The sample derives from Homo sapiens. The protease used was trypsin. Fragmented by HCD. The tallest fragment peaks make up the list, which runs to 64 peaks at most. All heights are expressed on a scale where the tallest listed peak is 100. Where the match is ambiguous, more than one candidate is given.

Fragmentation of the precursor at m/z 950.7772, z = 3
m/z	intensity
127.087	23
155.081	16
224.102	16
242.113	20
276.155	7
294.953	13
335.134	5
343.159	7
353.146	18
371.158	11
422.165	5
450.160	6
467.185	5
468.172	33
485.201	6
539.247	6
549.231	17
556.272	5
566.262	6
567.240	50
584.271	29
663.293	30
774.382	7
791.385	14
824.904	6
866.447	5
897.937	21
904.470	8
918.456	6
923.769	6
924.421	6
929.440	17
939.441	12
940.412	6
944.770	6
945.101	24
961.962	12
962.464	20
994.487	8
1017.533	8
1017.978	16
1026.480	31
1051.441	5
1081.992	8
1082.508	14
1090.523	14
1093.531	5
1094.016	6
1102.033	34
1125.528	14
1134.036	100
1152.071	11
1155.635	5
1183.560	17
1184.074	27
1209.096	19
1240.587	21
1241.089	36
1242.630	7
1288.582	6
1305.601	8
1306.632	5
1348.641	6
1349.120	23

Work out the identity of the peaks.
276.155: y2 +EK; 663.293: y6; 791.385: y7 +K; 904.470: y8 +L; 897.937: y16^2+; 961.962: y17^2+ +Q; 1026.480: y18^2+ +E; 1090.523: y19^2+ +Q; 1134.036: y20^2+ +S; 1183.560: y21^2+ +V; 1240.587: y22^2+ +N; 1348.641: y24^2+ +SE; 155.081: b2 +GP; 242.113: b3 +S; 371.158: b4 +E; 485.201: b5 +N; 584.271: b6 +V; 994.487: y18-CH4SO^2+; 1017.978: y18-NH3^2+; 1081.992: y19-NH3^2+; 1102.033: y20-CH4SO^2+; 1125.528: y20-NH3^2+; 224.102: b3-H2O; 353.146: b4-H2O; 467.185: b5-H2O; 468.172: b5-NH3; 566.262: b6-H2O; 567.240: b6-NH3; 127.087: a2; 343.159: a4; 556.272: a6; 929.440: p-CH4SO^3+; 944.770: p-H2O^3+; 945.101: p-NH3^3+; 962.464: y17^2+ M+1; 1241.089: y22^2+ M+1

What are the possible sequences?
GPSENVSQEQFTASM(ox)SHLLKGNSEEK
Estimated probability: 0.99

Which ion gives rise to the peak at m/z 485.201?
That peak, m/z 485.201, is b5: the first 5 residues (GPSEN), charge 1+.

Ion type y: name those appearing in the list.
y2, y6, y7, y8, y16, y17, y18, y19, y20, y21, y22 and y24.

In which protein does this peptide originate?
MTOR-associated protein MEAK7 (MEAK7, Q6P9B6), residues 81 to 106.